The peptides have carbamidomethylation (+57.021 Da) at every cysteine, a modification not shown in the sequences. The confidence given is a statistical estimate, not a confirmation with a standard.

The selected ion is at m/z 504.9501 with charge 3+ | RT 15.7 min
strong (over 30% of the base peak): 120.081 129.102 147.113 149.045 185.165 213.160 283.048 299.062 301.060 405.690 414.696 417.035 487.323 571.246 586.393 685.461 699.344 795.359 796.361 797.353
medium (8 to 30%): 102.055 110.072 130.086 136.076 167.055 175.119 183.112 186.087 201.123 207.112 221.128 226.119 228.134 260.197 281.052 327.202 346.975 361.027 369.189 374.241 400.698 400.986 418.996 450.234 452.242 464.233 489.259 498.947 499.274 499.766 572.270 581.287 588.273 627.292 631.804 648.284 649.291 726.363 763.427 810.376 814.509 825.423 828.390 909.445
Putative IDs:
1) RPDSDKEVVINLK | 0.99
Elemental formula: C65H113N19O22
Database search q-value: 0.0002
Protein: Cell division protein FtsL (ftsL, Q9KPG0)
Measured neutral mass: 1511.828 Da
Fragment annotation: 147.113 = y1, 260.197 = y2, 374.241 = y3, 487.323 = y4, 586.393 = y5, 685.461 = y6, 814.509 = y7, 369.189 = b3, 571.246 = b5, 699.344 = b6, 828.390 = b7, 414.696 = b7++, 464.233 = b8++, 129.102 = y1-H2O, 130.086 = y1-NH3, 810.376 = b7-H2O, 405.690 = b7-H2O++, 909.445 = b8-H2O, 498.947 = prec-H2O+++, 499.274 = prec-NH3+++, 327.202 = VIN internal, 102.055 = imm. E

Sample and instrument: Organism of origin: Vibrio cholerae O1 biovar El Tor str. N16961. The sample: strain: N16961; material: membrane fraction; fraction: gel band 10. The protein sample was treated with trypsin for digestion. Instrument of acquisition: Orbitrap Fusion Lumos.